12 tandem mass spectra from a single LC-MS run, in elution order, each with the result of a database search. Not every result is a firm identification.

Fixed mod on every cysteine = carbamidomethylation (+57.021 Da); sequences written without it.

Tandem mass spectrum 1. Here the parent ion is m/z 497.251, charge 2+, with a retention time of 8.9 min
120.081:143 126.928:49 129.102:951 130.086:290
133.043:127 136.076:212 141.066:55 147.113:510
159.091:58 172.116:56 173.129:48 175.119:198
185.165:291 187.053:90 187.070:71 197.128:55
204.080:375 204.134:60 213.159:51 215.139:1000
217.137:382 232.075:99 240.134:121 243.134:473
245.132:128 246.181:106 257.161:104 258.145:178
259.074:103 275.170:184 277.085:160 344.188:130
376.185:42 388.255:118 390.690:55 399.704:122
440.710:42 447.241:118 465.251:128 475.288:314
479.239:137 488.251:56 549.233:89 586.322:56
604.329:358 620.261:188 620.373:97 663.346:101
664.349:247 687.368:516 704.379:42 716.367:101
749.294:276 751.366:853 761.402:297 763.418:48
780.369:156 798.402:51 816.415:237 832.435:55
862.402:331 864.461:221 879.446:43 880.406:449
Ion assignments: [(147.11, "y1 +K"), (275.17, "y2 +Q"), (388.26, "y3 +L"), (475.29, "y4 +S"), (604.33, "y5 +E"), (751.37, "y6 +M[Oxidation]"), (376.19, "y6++"), (880.41, "y7 +E"), (440.71, "y7++"), (243.13, "b2 +LE"), (129.10, "y1-H2O"), (130.09, "y1-NH3"), (257.16, "y2-H2O"), (258.15, "y2-NH3"), (586.32, "y5-H2O"), (687.37, "y6-CH4SO"), (344.19, "y6-CH4SO++"), (862.40, "y7-H2O"), (215.14, "a2"), (465.25, "p-CH4SO++"), (259.07, "EM[Oxidation]-H2O internal"), (277.09, "EM[Oxidation] internal")]
Candidate peptides:
1) LEM[Oxidation]ESLQK: near certain
Molecular formula: C41H72N10O16S; Theoretical neutral mass: 992.4848 Da; Matched intensity: 57%

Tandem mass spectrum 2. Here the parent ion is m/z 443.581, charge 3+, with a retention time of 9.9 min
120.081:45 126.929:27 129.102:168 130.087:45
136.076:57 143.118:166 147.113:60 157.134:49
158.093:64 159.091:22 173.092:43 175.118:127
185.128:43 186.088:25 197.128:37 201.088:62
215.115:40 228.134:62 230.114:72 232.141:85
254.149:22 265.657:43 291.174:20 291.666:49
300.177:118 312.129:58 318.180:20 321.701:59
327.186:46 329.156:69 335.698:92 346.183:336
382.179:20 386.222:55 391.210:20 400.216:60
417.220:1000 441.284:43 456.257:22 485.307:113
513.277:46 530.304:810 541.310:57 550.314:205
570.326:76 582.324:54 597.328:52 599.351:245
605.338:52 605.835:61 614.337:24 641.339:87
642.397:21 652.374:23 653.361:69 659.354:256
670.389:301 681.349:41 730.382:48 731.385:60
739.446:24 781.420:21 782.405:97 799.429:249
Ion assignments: [(175.12, "y1 +R"), (232.14, "y2 +G"), (346.18, "y3 +N"), (417.22, "y4 +A"), (530.30, "y5 +L"), (265.66, "y5++"), (730.38, "y7 +AE"), (550.31, "y10++ +K[Methyl]LN"), (614.34, "y11++ +Q"), (230.11, "b2 +TQ"), (485.31, "b4 +K[Methyl]L"), (599.35, "b5 +N"), (300.18, "b5++"), (670.39, "b6 +A"), (335.70, "b6++"), (799.43, "b7 +E"), (400.22, "b7++"), (158.09, "y1-NH3"), (215.12, "y2-NH3"), (329.16, "y3-NH3"), (513.28, "y5-NH3"), (641.34, "y6-H2O"), (541.31, "y10-H2O++"), (605.34, "y11-H2O++"), (605.84, "y11-NH3++"), (582.32, "b5-NH3"), (291.17, "b5-H2O++"), (291.67, "b5-NH3++"), (652.37, "b6-H2O"), (653.36, "b6-NH3"), (327.19, "b6-NH3++"), (781.42, "b7-H2O"), (782.41, "b7-NH3"), (391.21, "b7-H2O++"), (642.40, "a6"), (157.13, "LA-CO internal"), (173.09, "AE-CO internal"), (185.13, "LA internal"), (186.09, "NA internal"), (201.09, "AE internal"), (228.13, "LN internal"), (441.28, "K[Methyl]LNA internal")]
Candidate peptides:
1) TQK[Methyl]LNAELANGR: very likely
Molecular formula: C55H97N19O19; Theoretical neutral mass: 1327.7208 Da; Matched intensity: 79%

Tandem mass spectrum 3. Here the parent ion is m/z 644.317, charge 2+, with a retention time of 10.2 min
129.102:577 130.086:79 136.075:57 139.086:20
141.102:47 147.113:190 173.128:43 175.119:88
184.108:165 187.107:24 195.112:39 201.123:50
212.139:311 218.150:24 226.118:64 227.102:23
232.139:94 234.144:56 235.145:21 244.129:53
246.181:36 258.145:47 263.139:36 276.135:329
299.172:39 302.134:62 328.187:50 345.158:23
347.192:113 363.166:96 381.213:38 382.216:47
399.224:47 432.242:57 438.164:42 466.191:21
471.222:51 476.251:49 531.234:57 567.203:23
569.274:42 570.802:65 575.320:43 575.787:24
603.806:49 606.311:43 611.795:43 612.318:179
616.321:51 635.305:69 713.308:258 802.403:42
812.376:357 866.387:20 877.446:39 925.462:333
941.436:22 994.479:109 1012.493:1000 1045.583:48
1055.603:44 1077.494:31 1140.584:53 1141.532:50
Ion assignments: [(147.11, "y1 +K"), (347.19, "y3 +AE"), (713.31, "y7"), (812.38, "y8 +V"), (925.46, "y9 +L"), (1140.58, "y11 +KS"), (570.80, "y11++"), (276.14, "b2 +M[Oxidation]K"), (363.17, "b3 +S"), (476.25, "b4 +L"), (575.32, "b5 +V"), (941.44, "b9"), (471.22, "b9++"), (129.10, "y1-H2O"), (130.09, "y1-NH3"), (258.15, "y2-H2O"), (212.14, "b2-CH4SO"), (299.17, "b3-CH4SO"), (345.16, "b3-H2O"), (612.32, "p-CH4SO++"), (635.31, "p-H2O++"), (173.13, "SL-CO internal"), (201.12, "SL internal")]
Candidate peptides:
1) M[Oxidation]KSLVN[Ammonia-loss]GPDAEK: likely

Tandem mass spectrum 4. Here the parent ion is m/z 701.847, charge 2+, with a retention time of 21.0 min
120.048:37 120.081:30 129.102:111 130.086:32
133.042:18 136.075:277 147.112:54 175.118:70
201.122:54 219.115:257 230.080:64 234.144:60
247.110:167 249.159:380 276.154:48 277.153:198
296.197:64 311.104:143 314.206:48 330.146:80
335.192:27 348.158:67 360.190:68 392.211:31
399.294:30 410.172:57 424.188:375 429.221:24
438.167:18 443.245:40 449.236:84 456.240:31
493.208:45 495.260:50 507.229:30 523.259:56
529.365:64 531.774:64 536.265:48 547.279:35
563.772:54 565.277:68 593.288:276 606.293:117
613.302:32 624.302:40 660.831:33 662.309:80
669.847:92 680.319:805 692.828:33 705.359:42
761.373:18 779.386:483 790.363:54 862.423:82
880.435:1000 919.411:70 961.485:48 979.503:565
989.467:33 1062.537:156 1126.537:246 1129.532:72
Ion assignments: [(147.11, "y1 +K"), (234.14, "y2 +S"), (335.19, "y3 +T"), (392.21, "y4 +G"), (449.24, "y5 +G"), (536.27, "y6 +S"), (593.29, "y7 +G"), (680.32, "y8 +S"), (779.39, "y9 +V"), (880.44, "y10 +T"), (979.50, "y11 +V"), (1126.54, "y12 +M[Oxidation]"), (563.77, "y12++"), (277.15, "b2 +LY"), (424.19, "b3 +M[Oxidation]"), (523.26, "b4 +V"), (624.30, "b5 +T"), (129.10, "y1-H2O"), (130.09, "y1-NH3"), (662.31, "y8-H2O"), (761.37, "y9-H2O"), (862.42, "y10-H2O"), (961.49, "y11-H2O"), (1062.54, "y12-CH4SO"), (531.77, "y12-CH4SO++"), (360.19, "b3-CH4SO"), (606.29, "b5-H2O"), (705.36, "b6-H2O"), (249.16, "a2"), (495.26, "a4"), (669.85, "p-CH4SO++"), (201.12, "VT internal"), (219.12, "M[Oxidation]V-CO internal"), (247.11, "M[Oxidation]V internal"), (311.10, "YM[Oxidation] internal"), (330.15, "M[Oxidation]VT-H2O internal"), (348.16, "M[Oxidation]VT internal"), (410.17, "YM[Oxidation]V internal"), (136.08, "imm. Y")]
Candidate peptides:
1) LYM[Oxidation]VTVSGSGGTSK: likely

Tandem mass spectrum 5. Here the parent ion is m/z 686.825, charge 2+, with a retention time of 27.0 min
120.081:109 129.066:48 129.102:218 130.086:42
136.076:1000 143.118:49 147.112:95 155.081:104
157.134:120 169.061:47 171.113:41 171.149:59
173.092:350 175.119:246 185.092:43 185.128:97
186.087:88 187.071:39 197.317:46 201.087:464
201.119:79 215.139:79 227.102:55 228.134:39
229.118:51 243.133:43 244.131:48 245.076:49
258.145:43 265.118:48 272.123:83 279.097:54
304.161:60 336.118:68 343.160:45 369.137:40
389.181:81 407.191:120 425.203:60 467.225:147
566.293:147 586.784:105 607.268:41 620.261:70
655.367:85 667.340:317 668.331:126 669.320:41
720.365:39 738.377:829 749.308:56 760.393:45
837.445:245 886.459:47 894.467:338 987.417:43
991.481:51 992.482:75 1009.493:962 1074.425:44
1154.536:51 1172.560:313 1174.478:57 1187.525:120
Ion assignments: [(175.12, "y1 +R"), (304.16, "y2 +E"), (467.23, "y3 +Y"), (566.29, "y4 +V"), (667.34, "y5 +T"), (738.38, "y6 +A"), (837.45, "y7 +V"), (894.47, "y8 +G"), (1009.49, "y9 +N[Deamidated]"), (1172.56, "y10 +Y"), (586.78, "y10++"), (201.09, "b2 +AE"), (720.37, "y6-H2O"), (991.48, "y9-H2O"), (173.09, "a2"), (143.12, "VA-CO internal"), (171.11, "VA internal"), (228.13, "GVA internal"), (272.12, "N[Deamidated]GV internal"), (279.10, "YN[Deamidated] internal"), (336.12, "YN[Deamidated]G internal"), (343.16, "N[Deamidated]GVA internal"), (136.08, "imm. Y")]
Candidate peptides:
1) AEYN[Deamidated]GVATVYER: very likely
Molecular formula: C60H89N15O22; Theoretical neutral mass: 1371.6307 Da; Matched intensity: 68%

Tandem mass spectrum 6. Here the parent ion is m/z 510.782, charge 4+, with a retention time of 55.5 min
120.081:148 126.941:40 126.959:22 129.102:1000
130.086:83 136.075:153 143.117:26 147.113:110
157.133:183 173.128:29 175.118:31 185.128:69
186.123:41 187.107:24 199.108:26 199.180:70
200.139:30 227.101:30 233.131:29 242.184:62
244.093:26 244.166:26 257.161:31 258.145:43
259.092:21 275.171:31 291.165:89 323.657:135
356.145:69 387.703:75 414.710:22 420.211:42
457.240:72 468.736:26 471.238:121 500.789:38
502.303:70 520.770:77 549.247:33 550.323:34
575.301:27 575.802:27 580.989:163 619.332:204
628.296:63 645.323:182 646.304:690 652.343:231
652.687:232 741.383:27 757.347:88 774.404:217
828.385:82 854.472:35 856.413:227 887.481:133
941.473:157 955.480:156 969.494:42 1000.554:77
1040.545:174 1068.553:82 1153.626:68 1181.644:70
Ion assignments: none
Candidate peptides: no confident match

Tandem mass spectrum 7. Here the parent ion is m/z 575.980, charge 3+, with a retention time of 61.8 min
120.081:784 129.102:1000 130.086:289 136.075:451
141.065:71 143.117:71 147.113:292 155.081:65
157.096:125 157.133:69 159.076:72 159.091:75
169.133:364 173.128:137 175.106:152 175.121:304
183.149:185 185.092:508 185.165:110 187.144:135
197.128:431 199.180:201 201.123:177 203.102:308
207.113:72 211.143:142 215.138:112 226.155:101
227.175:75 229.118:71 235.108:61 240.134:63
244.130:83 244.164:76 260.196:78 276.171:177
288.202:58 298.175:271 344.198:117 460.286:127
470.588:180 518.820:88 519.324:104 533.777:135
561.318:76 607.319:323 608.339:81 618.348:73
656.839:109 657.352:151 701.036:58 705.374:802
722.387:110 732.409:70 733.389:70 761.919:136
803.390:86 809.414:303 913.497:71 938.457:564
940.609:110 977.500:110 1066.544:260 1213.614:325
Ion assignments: [(175.12, "y1 +R"), (460.29, "y4 +SVV"), (722.39, "y6 +DF"), (809.41, "y7 +S"), (938.46, "y8 +E"), (1066.54, "y9 +K"), (533.78, "y9++"), (1213.61, "y10 +F"), (607.32, "y10++"), (656.84, "y11++ +V"), (705.37, "y12++ +P"), (470.59, "y12+++"), (761.92, "y13++ +L"), (203.10, "b2 +TT"), (185.09, "b2-H2O"), (298.18, "b3-H2O"), (175.11, "a2"), (169.13, "PV-CO internal"), (183.15, "LP-CO internal"), (187.14, "TL-CO internal"), (197.13, "PV internal"), (207.11, "FS-CO internal"), (211.14, "LP internal"), (215.14, "TL internal"), (235.11, "FS internal"), (276.17, "FK internal"), (344.20, "PVF internal"), (120.08, "imm. F")]
Candidate peptides:
1) TTLPVFKESDFSVVR via the M+1 peak: near certain
Molecular formula: C79H125N19O24; Theoretical neutral mass: 1723.9145 Da; Matched intensity: 60%

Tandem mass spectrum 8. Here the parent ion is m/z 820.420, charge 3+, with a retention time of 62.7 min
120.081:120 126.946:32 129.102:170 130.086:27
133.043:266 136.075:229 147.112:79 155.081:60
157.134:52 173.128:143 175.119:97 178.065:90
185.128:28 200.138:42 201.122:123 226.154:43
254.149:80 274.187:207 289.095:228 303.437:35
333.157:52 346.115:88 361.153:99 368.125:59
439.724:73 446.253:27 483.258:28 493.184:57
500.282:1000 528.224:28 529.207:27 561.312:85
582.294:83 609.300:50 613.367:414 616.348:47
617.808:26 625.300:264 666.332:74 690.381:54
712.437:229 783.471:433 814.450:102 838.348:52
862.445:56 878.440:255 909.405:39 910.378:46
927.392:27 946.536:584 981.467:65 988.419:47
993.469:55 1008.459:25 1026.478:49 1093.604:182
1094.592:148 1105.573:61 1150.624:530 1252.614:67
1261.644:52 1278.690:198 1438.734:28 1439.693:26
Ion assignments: none
Candidate peptides: no confident match

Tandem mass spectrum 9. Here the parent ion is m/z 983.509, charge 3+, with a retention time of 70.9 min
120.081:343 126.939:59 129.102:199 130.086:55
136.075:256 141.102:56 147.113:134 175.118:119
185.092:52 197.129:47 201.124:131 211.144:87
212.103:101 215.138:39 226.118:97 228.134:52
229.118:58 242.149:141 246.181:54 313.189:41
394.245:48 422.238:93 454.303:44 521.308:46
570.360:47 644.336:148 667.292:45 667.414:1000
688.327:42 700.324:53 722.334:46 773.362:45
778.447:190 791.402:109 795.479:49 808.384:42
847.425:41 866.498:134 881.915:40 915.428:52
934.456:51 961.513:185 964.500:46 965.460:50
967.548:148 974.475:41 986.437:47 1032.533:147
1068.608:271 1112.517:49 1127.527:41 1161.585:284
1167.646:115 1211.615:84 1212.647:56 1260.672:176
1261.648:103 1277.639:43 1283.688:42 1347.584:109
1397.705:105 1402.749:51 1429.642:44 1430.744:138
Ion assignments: [(147.11, "y1 +K"), (246.18, "y2 +V"), (570.36, "y5 +PNI"), (667.41, "y6 +P"), (795.48, "y7 +Q"), (866.50, "y8 +A"), (967.55, "y9 +T"), (1068.61, "y10 +T"), (242.15, "b2 +IQ"), (313.19, "b3 +A"), (700.32, "b7"), (1347.58, "b14"), (129.10, "y1-H2O"), (130.09, "y1-NH3"), (778.45, "y7-NH3"), (1127.53, "b12-H2O"), (1429.64, "b15-NH3"), (201.12, "VT internal"), (212.10, "PN internal"), (226.12, "QP internal"), (228.13, "NI internal"), (422.24, "PPNI internal"), (521.31, "PPNIV internal"), (120.08, "imm. F")]
Candidate peptides:
1) IQASNDAGPGSFSDVVSFVTTAQPPNIVK via the M+2 peak: very likely
Molecular formula: C130H204N34O44; Theoretical neutral mass: 2945.4771 Da; Matched intensity: 52%

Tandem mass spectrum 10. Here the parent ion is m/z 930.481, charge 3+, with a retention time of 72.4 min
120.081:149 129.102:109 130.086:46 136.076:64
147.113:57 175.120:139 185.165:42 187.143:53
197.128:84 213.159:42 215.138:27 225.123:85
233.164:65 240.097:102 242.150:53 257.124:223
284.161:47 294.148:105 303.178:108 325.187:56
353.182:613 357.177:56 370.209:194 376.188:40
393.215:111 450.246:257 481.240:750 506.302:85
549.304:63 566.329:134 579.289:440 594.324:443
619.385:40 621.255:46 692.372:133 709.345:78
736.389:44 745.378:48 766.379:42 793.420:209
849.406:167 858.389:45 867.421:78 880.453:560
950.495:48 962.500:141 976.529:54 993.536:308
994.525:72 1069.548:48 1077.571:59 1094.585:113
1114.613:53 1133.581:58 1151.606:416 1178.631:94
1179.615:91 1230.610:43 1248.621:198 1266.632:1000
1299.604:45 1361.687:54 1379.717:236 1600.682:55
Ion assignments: [(147.11, "y1 +K"), (294.15, "y2 +M[Oxidation]"), (393.22, "y3 +V"), (506.30, "y4 +L"), (619.39, "y5 +L"), (976.53, "y8 +DEL"), (1077.57, "y9 +T"), (1178.63, "y10 +T"), (736.39, "b6"), (950.50, "b8 +DV"), (129.10, "y1-H2O"), (130.09, "y1-NH3"), (376.19, "y3-NH3"), (120.08, "imm. F")]
Candidate peptides:
1) EAFKIFDVDNSETITTDELLLVM[Oxidation]K via the M+2 peak: very likely
Molecular formula: C124H199N27O43S; Theoretical neutral mass: 2786.3936 Da; Matched intensity: 11%; Protein match: Calmodulin (calA, A0A2B4SCR9)

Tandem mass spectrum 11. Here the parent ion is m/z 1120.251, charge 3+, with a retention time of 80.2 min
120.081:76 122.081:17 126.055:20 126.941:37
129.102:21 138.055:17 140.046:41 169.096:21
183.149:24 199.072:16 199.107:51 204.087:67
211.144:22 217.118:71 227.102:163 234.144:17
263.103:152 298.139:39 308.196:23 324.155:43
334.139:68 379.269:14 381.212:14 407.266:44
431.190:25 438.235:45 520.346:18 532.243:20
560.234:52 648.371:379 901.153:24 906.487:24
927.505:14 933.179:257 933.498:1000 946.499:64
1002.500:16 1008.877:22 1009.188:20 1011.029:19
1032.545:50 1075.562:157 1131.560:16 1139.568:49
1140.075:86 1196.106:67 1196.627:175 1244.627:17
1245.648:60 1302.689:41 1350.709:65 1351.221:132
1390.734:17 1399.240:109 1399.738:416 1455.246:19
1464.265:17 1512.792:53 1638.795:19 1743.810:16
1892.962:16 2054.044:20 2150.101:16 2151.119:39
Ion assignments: [(234.14, "y2 +SK"), (381.21, "y3 +F"), (438.24, "y4 +G"), (648.37, "y6 +PL"), (946.50, "y17++"), (1011.03, "y18++ +Q[Deamidated]"), (2150.10, "y19 +E"), (1075.56, "y19++"), (1140.08, "y20++ +E"), (1196.63, "y21++ +L"), (1302.69, "y23++ +LV"), (1351.22, "y24++ +P"), (1399.74, "y25++ +P"), (1464.27, "y26++ +E"), (1512.79, "y27++ +P"), (1032.55, "y28+++ +A"), (263.10, "b2 +FD"), (334.14, "b3 +A"), (431.19, "b4 +P"), (560.23, "b5 +E"), (129.10, "y1-H2O"), (217.12, "y2-NH3"), (1002.50, "y18-NH3++"), (1131.56, "y20-NH3++"), (1390.73, "y25-H2O++"), (1455.25, "y26-H2O++"), (532.24, "a5"), (169.10, "AP internal"), (183.15, "PL-CO internal"), (199.11, "PE-CO internal"), (211.14, "PL internal"), (227.10, "PE internal"), (298.14, "APE internal"), (308.20, "PPL internal"), (324.16, "PEP internal"), (407.27, "PPLV internal"), (520.35, "PPLVL internal"), (120.08, "imm. F"), (2151.12, "y19 isotope")]
Candidate peptides:
1) FDAPEPPLVLEEQ[Deamidated]PGVTRPLNFFDPLGFSK via the M+1 peak: toss-up
2) FDAPEPPLVLEEQPGVTRPLN[Deamidated]FFDPLGFSK via the M+1 peak: long shot

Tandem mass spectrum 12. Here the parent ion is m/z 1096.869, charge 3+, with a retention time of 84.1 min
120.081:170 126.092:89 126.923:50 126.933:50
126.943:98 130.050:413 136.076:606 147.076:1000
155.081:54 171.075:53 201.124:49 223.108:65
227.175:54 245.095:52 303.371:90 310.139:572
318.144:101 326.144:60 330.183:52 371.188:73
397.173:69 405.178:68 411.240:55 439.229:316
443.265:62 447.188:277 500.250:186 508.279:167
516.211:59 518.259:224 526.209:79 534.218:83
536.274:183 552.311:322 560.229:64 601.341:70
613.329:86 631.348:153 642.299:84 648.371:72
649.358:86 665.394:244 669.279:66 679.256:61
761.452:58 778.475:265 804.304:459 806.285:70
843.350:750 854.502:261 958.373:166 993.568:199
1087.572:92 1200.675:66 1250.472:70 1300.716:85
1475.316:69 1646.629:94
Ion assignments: [(147.08, "y1 +Q"), (310.14, "y2 +Y"), (397.17, "y3 +S"), (526.21, "y4 +E"), (843.35, "y7 +PGY"), (958.37, "y8 +D"), (1646.63, "y14"), (536.27, "b5"), (649.36, "b6 +I"), (1087.57, "b10"), (1200.68, "b11 +I"), (130.05, "y1-NH3"), (318.14, "b3-H2O"), (405.18, "b4-H2O"), (518.26, "b5-H2O"), (631.35, "b6-H2O"), (508.28, "a5"), (155.08, "PG internal"), (201.12, "SI internal"), (227.18, "II internal"), (245.10, "PM[Oxidation] internal"), (326.14, "PNN internal"), (439.23, "IPNN internal"), (447.19, "PGYE internal"), (534.22, "PGYES internal"), (552.31, "PNNII internal"), (665.39, "PNNIII internal"), (120.08, "imm. F"), (136.08, "imm. Y")]
Candidate peptides:
1) FSTSIIPNNIIILSQPM[Oxidation]TVDEDPGYESYQ via the M+1 peak: very likely
Molecular formula: C146H223N33O51S; Theoretical neutral mass: 3286.5591 Da; Matched intensity: 69%

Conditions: Proteolysis was carried out with trypsin. Precursor fragmentation: HCD.